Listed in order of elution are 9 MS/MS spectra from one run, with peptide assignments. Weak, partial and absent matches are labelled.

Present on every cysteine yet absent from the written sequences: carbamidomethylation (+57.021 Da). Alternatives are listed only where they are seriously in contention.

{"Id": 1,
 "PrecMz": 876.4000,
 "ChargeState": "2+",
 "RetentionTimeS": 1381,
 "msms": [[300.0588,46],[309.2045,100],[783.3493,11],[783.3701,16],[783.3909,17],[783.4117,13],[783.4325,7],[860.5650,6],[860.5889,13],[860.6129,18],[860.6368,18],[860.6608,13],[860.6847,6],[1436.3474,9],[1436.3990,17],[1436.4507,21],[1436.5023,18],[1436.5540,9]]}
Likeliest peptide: FLGDAAAHWYGGAEMR - 60%
Observed mass: 1750.785 Da
Fragment assignments:
m/z 783.35: y7
m/z 783.37: b8

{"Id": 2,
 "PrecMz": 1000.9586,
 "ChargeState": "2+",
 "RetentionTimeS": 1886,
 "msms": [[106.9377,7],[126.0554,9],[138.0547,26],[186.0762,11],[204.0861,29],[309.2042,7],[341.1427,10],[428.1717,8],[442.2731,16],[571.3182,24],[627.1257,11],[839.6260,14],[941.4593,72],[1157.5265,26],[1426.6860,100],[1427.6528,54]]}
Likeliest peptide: EAASSEPATSEPASDEPVAR - 90%
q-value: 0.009
Observed mass: 1999.903 Da
Fragment assignments:
m/z 341.14: b4-H2O
m/z 428.17: b5-H2O
m/z 442.27: y4
m/z 571.32: y5
m/z 941.46: y9
m/z 1157.53: y11
m/z 1426.69: y14

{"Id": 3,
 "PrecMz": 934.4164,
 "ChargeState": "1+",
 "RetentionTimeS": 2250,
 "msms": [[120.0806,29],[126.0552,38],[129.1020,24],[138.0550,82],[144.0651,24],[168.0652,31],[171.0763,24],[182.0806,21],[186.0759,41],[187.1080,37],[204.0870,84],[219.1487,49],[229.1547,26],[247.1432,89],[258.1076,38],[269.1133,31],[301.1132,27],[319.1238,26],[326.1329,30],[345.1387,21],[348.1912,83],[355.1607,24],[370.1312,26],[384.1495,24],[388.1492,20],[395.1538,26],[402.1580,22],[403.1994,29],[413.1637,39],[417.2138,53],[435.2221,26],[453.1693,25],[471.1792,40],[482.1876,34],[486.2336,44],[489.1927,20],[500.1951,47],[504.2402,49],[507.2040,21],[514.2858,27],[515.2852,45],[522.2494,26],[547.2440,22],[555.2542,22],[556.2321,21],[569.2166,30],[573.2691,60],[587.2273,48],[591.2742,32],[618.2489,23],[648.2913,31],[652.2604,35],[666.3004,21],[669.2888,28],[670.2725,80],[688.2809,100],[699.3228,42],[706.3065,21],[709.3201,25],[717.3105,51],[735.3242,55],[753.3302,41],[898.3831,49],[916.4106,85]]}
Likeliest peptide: FVTSSSGSY - 99%
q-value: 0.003
Observed mass: 933.409 Da
Fragment assignments:
m/z 120.08: F immonium
m/z 182.08: y1
m/z 219.15: a2
m/z 247.14: b2
m/z 269.11: y2
m/z 319.12: internal SSSG
m/z 326.13: y3
m/z 348.19: b3
m/z 395.15: y4-H2O
m/z 413.16: y4
m/z 417.21: b4-H2O
m/z 435.22: b4
m/z 482.19: y5-H2O
m/z 500.20: y5
m/z 504.24: b5-H2O
m/z 522.25: b5
m/z 569.22: y6-H2O
m/z 587.23: y6
m/z 591.27: b6-H2O
m/z 648.29: b7-H2O
m/z 666.30: b7
m/z 670.27: y7-H2O
m/z 688.28: y7
m/z 735.32: b8-H2O
m/z 753.33: b8
m/z 916.41: parent-H2O

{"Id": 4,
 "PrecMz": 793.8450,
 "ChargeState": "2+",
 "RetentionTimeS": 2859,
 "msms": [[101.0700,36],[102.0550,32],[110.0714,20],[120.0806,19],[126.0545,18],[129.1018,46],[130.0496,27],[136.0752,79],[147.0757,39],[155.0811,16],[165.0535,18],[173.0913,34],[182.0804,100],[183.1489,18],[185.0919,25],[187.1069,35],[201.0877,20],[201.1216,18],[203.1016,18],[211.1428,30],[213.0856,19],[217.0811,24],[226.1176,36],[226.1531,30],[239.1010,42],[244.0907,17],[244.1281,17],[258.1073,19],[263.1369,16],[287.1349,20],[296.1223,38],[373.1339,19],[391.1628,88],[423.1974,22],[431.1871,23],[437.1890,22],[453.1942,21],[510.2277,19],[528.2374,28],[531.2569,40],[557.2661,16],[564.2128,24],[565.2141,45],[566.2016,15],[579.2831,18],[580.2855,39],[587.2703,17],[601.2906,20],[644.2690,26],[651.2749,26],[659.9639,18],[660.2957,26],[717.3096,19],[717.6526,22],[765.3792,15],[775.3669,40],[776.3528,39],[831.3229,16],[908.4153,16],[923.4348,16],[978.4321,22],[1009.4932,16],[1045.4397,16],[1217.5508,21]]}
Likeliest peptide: TASSGAALTDAESEGGY - 90%
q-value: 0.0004
Observed mass: 1585.675 Da
Fragment assignments:
m/z 102.06: E immonium
m/z 136.08: Y immonium
m/z 155.08: b2-H2O
m/z 173.09: b2
m/z 182.08: y1
m/z 239.10: y2
m/z 296.12: y3
m/z 528.24: b7-H2O

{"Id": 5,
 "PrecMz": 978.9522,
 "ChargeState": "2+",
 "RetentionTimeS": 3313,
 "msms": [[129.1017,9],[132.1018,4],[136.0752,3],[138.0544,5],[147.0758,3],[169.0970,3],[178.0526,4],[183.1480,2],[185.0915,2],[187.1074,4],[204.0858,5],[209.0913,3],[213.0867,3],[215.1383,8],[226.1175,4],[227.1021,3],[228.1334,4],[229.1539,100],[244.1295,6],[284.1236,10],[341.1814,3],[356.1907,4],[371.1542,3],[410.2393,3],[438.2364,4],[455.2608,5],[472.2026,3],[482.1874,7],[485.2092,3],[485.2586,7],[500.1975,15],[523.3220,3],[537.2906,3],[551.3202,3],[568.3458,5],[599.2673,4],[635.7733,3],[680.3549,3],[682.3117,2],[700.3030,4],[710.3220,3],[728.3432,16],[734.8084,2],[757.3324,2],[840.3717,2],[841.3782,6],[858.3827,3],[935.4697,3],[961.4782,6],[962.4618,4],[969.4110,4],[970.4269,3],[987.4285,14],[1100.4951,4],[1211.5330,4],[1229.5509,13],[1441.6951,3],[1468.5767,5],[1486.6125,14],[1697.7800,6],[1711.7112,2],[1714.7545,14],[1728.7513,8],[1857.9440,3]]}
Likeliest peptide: PDKEETGTEPADSEPLEL - 90%
Observed mass: 1955.890 Da
Fragment assignments:
m/z 132.10: y1
m/z 185.09: a2
m/z 213.09: b2
m/z 341.18: b3
m/z 485.21: b9-H2O++
m/z 599.27: b5
m/z 635.77: b12++
m/z 682.31: b6-H2O
m/z 734.81: b14-H2O++
m/z 757.33: b7
m/z 840.37: b8-H2O
m/z 858.38: b8
m/z 969.41: b9-H2O
m/z 970.43: parent-NH3++
m/z 987.43: b9
m/z 1486.61: b14

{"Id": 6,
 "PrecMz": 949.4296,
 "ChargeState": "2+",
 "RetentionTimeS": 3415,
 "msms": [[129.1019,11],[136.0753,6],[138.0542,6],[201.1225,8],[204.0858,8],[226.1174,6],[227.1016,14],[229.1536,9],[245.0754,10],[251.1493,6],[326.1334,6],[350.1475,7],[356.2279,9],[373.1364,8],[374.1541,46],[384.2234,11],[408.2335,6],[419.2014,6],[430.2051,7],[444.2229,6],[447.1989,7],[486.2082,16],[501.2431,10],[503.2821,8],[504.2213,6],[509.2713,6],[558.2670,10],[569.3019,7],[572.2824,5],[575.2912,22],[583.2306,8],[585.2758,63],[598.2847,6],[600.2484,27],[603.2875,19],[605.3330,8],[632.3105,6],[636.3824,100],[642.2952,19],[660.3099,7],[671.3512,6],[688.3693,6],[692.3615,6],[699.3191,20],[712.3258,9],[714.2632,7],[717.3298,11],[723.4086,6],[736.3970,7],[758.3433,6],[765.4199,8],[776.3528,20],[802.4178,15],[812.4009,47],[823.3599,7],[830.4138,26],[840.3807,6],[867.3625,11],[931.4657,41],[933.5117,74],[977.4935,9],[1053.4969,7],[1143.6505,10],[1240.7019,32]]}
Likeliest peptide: EVDEQMLNVQNKNSSY - 90%
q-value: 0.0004
Observed mass: 1896.845 Da
Fragment assignments:
m/z 136.08: Y immonium
m/z 201.12: a2
m/z 326.13: b3-H2O
m/z 575.29: y10-NH3++
m/z 583.23: b5-H2O
m/z 598.28: y5
m/z 712.33: y6
m/z 714.26: b6-H2O
m/z 823.36: y7-NH3
m/z 840.38: y7
m/z 1053.50: y9

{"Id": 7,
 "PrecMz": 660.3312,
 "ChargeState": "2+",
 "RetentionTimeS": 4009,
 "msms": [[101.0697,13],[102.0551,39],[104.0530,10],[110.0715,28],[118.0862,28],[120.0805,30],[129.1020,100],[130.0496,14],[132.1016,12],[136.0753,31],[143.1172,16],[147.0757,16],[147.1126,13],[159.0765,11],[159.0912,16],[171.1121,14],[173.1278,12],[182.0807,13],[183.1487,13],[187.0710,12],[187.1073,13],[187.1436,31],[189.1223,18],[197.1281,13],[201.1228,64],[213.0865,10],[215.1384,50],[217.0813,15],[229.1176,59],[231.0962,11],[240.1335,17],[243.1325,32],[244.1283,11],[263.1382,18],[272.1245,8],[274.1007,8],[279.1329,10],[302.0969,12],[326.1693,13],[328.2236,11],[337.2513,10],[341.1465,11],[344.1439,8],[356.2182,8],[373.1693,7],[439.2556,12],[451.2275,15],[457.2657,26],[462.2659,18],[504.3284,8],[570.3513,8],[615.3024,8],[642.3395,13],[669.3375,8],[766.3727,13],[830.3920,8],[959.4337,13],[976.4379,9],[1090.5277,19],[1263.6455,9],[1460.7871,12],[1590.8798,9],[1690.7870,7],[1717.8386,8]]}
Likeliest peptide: TLLEITEESDAV - 99%
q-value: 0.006
Observed mass: 1318.648 Da
Fragment assignments:
m/z 102.06: E immonium
m/z 118.09: y1
m/z 171.11: y2-H2O
m/z 187.14: a2
m/z 189.12: y2
m/z 197.13: b2-H2O
m/z 215.14: b2
m/z 328.22: b3
m/z 373.17: y4-H2O
m/z 439.26: b4-H2O
m/z 457.27: b4
m/z 570.35: b5

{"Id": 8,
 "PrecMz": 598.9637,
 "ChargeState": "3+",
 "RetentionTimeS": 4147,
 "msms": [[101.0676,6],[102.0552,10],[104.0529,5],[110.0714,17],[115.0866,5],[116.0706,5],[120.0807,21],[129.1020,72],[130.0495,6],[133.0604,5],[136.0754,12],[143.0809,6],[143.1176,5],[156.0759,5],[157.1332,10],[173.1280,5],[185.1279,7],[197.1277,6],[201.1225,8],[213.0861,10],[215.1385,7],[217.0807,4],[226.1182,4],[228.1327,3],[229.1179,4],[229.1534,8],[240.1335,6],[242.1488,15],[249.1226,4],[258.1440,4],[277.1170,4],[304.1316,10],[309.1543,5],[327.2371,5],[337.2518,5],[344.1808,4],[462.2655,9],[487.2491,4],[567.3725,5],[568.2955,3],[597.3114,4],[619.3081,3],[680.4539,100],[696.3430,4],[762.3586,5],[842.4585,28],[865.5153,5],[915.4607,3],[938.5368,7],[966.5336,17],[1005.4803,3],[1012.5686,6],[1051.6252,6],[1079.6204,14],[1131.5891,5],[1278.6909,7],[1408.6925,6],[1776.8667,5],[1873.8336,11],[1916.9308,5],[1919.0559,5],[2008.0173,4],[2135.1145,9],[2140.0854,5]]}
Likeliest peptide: (ac)-SEKFEVKDLNMKPGM - 90%
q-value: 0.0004
Observed mass: 1793.869 Da
Fragment assignments:
m/z 102.06: a1
m/z 104.05: M immonium
m/z 120.08: F immonium
m/z 130.05: b1
m/z 304.13: y3
m/z 696.34: y12-NH3++
m/z 762.36: b6
m/z 1005.48: b8
m/z 1408.69: y12

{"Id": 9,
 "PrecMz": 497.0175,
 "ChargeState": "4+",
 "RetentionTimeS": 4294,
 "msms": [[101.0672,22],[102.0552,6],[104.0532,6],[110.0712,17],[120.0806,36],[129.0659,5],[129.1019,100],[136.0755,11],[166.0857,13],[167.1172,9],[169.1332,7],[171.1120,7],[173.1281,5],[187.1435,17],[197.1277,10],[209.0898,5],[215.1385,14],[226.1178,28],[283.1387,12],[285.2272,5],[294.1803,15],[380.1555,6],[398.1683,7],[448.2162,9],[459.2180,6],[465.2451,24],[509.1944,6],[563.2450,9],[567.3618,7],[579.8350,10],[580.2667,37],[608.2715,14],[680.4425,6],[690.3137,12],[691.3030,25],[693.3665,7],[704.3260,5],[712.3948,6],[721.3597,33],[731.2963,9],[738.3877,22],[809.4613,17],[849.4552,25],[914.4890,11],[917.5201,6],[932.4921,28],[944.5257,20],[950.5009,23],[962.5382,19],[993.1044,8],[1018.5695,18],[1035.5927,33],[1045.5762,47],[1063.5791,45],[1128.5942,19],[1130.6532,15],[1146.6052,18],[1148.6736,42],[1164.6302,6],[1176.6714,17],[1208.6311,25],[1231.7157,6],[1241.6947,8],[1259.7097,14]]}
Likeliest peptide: LGAHDNLKLTITQDGNKF - 99%
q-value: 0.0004
Observed mass: 1984.041 Da
Fragment assignments:
m/z 110.07: H immonium
m/z 120.08: F immonium
m/z 129.07: internal GA
m/z 166.09: y1
m/z 171.11: b2
m/z 187.14: internal LT-CO
m/z 197.13: internal LT-H2O
m/z 215.14: internal LT
m/z 294.18: y2
m/z 448.22: y4-NH3
m/z 465.25: y4
m/z 563.25: y5-NH3
m/z 579.84: b11-H2O++
m/z 580.27: y5
m/z 608.27: b6
m/z 690.31: y6-H2O
m/z 691.30: y6-NH3
m/z 693.37: a7
m/z 721.36: b7
m/z 849.46: b8
m/z 944.53: b9-H2O
m/z 962.54: b9
m/z 1035.59: a10
m/z 1045.58: b10-H2O
m/z 1063.58: b10
m/z 1148.67: a11
m/z 1176.67: b11
m/z 1259.71: b12-H2O

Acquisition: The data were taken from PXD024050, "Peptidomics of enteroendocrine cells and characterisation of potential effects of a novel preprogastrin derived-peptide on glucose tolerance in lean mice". Organism(s): Mus musculus. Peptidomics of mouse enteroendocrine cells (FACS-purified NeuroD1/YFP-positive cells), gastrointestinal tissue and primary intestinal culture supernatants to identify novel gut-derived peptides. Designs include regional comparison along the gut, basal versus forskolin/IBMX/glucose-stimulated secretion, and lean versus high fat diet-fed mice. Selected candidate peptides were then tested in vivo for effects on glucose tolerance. Keep in mind that nobody digested this sample with a protease before measuring it. The instrument used was Q Exactive.